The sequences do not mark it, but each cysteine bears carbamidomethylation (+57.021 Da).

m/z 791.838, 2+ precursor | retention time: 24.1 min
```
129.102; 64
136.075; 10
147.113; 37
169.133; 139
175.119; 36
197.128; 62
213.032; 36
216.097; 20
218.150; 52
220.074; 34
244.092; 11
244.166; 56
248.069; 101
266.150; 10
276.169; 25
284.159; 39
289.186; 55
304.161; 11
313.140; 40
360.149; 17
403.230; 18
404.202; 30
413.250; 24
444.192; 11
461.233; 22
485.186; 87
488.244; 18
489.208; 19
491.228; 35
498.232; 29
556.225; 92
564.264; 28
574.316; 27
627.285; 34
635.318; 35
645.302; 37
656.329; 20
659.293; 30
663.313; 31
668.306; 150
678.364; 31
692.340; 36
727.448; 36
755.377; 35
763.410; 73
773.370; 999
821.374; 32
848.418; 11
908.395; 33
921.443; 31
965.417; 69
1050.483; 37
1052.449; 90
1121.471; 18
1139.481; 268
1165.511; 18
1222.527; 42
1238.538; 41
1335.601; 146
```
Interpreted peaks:
147.113  y_1 +K
244.166  y_2 +P
491.228  y_4 +SC
908.395  y_8
965.417  y_9 +G
1052.449  y_10 +S
1139.481  y_11 +S
1238.538  y_12 +V
1335.601  y_13 +P
668.306  y_13²⁺
248.069  b_2 +SC
444.192  b_4 +PV
129.102  y_1-H2O
1121.471  y_11-H2O
659.293  y_13-H2O²⁺
220.074  a_2
266.150  PVS-H2O internal
284.159  PVS internal
Suggested sequence: SCPVSSGSGCISCPK (99%)
Chemical formula: C61H103N19O24S3; Monoisotopic mass: 1581.6585 Da; Intensity explained: 34%; Bonds covered: 9 of 14; Order not shown by the fragments: S1-C2, S8-I11, S12-C13

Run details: The peptides come from proteins digested with trypsin. Fragmentation mode: HCD.